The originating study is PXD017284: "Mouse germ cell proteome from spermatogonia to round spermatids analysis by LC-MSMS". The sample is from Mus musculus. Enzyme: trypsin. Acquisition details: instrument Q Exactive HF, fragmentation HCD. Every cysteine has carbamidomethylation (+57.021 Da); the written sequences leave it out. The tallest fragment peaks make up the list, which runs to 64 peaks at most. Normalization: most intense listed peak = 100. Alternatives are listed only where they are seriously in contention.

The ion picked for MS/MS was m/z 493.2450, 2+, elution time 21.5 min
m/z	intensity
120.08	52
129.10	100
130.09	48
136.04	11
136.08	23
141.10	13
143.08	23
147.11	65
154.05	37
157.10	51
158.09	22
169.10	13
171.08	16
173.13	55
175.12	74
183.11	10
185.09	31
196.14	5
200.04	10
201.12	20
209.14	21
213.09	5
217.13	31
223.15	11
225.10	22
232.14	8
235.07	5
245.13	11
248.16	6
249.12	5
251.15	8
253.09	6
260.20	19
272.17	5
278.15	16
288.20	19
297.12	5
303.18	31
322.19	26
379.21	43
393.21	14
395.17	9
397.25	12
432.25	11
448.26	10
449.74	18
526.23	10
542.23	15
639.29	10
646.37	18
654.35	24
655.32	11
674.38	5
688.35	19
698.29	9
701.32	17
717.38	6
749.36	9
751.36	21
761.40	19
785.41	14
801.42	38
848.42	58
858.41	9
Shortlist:
  HSDNIMIR - 98%
Precursor error: -5.7 ppm | Explained intensity: 18% | Cleavages seen: 5 of 7 | Observed mass: 984.475 Da | Stretches of unproven order: N4-M6
Labelled peaks: 175.12 -> y(1); 288.20 -> y(2); 646.37 -> y(5); 761.40 -> y(6); 848.42 -> y(7); 225.10 -> b(2); 698.29 -> b(6); 158.09 -> y(1)-17